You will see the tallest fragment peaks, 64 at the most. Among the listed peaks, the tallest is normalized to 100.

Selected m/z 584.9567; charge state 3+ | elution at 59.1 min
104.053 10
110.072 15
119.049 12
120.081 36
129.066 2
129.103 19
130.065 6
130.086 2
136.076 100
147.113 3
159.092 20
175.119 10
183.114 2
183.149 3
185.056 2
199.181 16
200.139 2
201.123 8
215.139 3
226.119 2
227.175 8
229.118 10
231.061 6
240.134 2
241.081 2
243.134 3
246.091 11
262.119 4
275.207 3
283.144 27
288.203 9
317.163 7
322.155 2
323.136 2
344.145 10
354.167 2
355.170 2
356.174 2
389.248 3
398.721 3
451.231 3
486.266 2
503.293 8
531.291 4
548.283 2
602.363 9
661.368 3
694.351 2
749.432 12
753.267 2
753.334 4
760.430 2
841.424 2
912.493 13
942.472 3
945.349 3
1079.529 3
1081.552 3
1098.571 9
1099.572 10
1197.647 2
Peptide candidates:
1. YFGGMVWYFVNNKK, probability 0.99
Elemental formula: C86H117N19O19S | Explained intensity: 62% | Backbone bonds with an ion: 9 of 13 | Residues the ladder does not order: Y1-M5
Identified fragments: y1 = 147.113 | y2 = 275.207 | y3 = 389.248 | y4 = 503.293 | y5 = 602.363 | y6 = 749.432 | y7 = 912.493 | y8 = 1098.571 | y9 = 1197.647 | y1-H2O = 129.103 | y1-NH3 = 130.086 | y4-NH3 = 486.266 | y8-NH3 = 1081.552 | a2 = 283.144 | internal GGM = 246.091 | internal FGG = 262.119 | immonium M = 104.053 | immonium F = 120.081 | immonium Y = 136.076 | immonium W = 159.092 | y8 isotope = 1099.572

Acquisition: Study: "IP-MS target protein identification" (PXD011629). Experimental condition: material: SDS-PAGE gel band of immunoprecipitate; treatment: immunoprecipitation with monoclonal antibody; extract: antibody pull-down, in-gel digest. The peptides result from digestion with trypsin. Fragmentation mode: HCD.